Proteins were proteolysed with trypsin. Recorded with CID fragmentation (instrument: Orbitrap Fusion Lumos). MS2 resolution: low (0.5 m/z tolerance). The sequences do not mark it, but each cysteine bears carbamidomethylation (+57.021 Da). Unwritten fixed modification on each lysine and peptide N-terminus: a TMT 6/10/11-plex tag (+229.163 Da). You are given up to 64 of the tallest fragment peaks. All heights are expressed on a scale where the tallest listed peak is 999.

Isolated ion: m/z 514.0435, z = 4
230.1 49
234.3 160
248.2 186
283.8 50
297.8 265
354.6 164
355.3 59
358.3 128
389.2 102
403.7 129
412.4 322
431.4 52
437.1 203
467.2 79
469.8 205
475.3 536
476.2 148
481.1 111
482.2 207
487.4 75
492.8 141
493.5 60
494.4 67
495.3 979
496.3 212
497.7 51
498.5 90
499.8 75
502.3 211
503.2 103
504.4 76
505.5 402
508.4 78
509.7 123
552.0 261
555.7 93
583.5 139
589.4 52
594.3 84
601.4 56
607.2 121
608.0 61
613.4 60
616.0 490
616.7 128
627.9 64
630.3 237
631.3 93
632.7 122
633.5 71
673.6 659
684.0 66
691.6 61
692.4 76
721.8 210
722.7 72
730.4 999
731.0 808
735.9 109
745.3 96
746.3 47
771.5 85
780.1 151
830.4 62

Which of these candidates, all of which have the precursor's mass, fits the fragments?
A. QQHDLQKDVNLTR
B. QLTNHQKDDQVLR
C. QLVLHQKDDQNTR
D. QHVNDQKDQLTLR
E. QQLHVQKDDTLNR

D = QHVNDQKDQLTLR. b and y ion matches: 5 for A, 12 for B, 5 for C, 22 for D and 4 for E.

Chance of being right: 0.99
Ion assignments: b2²⁺ 248.2 | b3²⁺ 297.8 | b4²⁺ 354.6 | b1 358.3 | y3 389.2 | b5²⁺ 412.4 | b8³⁺ 475.3 | b2 495.3 | b2 iso1 496.3 | y4 502.3 | p-H2O⁴⁺ 509.7 | y7²⁺ 552.0 | b3 594.3 | y5-NH3 613.4 | y8²⁺ 616.0 | y5 630.3 | y5 iso1 631.3 | y9²⁺ 673.6 | y10²⁺ 730.4 | y6 745.3 | y6 iso1 746.3 | y11²⁺ 780.1